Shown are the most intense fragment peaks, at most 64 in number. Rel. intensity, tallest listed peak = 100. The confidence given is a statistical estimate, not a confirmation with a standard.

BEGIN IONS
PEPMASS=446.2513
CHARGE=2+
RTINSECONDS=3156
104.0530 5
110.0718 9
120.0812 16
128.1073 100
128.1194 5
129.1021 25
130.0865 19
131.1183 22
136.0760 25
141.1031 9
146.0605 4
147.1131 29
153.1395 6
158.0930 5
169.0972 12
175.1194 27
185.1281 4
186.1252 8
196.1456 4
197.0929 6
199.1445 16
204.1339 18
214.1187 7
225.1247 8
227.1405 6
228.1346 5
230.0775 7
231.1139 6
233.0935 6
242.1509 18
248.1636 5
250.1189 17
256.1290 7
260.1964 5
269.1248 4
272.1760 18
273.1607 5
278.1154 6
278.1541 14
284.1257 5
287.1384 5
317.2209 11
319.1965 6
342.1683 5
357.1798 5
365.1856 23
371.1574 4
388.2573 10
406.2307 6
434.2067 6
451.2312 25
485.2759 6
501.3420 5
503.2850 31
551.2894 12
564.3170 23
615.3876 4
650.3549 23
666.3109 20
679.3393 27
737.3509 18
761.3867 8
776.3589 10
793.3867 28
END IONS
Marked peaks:
ion	m/z
y_1 +K	147.11
y_2 +T	248.16
y_3 +A	319.20
y_4 +S	406.23
y_5 +P	503.29
y_6 +F	650.35
b_2 +IQ	242.15
y_1-H2O	129.10
y_1-NH3	130.09
y_5-H2O	485.28
y_7-NH3	761.39
b_2-NH3	225.12
int(PSA)	256.13
int(PSAT)	357.18
F immonium	120.08
Assignment: IQFPSATK
Match confidence: 99%
Mods: none
Error: +2.1 ppm
Bond coverage: 6 of 7

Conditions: Sampled organism(s): Bombyx mori. Experimental condition: material: whole animal; time: pupa, day 3 post-pupation; stage: pupa. Digestion enzyme: trypsin. The spectra come from Orbitrap Exploris 480, and fragmentation was by HCD.